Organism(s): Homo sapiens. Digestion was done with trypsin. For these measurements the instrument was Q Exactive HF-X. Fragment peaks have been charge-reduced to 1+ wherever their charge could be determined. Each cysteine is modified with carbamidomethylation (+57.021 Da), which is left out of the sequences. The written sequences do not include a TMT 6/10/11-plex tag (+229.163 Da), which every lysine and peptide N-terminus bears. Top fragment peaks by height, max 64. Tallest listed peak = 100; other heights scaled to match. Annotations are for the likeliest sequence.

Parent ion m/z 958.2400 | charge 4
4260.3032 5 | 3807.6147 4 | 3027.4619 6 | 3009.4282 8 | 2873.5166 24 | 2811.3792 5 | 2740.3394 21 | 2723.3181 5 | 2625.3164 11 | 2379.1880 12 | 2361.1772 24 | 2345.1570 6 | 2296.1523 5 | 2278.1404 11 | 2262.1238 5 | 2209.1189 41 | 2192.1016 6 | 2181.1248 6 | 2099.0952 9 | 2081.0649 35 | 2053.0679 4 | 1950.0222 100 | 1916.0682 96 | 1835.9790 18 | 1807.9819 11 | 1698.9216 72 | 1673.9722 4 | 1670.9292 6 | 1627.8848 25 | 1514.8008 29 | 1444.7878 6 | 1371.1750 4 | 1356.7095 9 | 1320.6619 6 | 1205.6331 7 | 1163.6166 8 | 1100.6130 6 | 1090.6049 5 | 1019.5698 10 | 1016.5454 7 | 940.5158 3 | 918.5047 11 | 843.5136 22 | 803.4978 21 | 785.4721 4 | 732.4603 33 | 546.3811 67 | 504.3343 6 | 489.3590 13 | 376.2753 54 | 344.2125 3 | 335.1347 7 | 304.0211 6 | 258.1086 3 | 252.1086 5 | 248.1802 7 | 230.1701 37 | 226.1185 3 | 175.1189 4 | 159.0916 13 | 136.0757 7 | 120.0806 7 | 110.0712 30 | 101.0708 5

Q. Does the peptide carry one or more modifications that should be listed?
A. The answer is no.

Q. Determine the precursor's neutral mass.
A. Applying (m/z − 1.00728) × 4 yields 3828.931 Da.

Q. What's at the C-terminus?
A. That is lysine (K).

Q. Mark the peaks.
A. y1 (376.2753) | y2 (489.3590) | y3 (546.3811) | y4 (732.4603) | y5 (803.4978) | y7 (1019.5698) | y8 (1090.6049) | y9 (1205.6331) | y10 (1320.6619) | b1 (344.2125) | b5 (785.4721) | b8 (1100.6130) | b11 (1514.8008) | b12 (1627.8848) | b13 (1698.9216) | b14 (1835.9790) | b15 (1950.0222) | b16 (2081.0649) | b17 (2209.1189) | b18 (2296.1523) | b21 (2625.3164) | b22 (2740.3394) | b23 (2811.3792) | b25 (3027.4619) | b17-NH3 (2192.1016) | b18-H2O (2278.1404) | b19-H2O (2379.1880) | b22-NH3 (2723.3181) | b25-H2O (3009.4282) | a13 (1670.9292) | a14 (1807.9819) | a16 (2053.0679) | a17 (2181.1248) | internal HN (252.1086) | Imm-Q (101.0708) | Imm-H (110.0712) | Imm-W (159.0916) | whole tag (230.1701)

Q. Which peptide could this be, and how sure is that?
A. NLSQILSDREEIAHNMQSTLDDATDAWGIK
How sure: 99%

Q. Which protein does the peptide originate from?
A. Stomatin (STOM, P27105), residues 159 to 188.

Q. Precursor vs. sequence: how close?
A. Since the calculated m/z is 958.2412, the error works out to -1.3 ppm.

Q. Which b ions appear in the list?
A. b1, b5, b8, b11, b12, b13, b14, b15, b16, b17, b18, b21, b22, b23 and b25.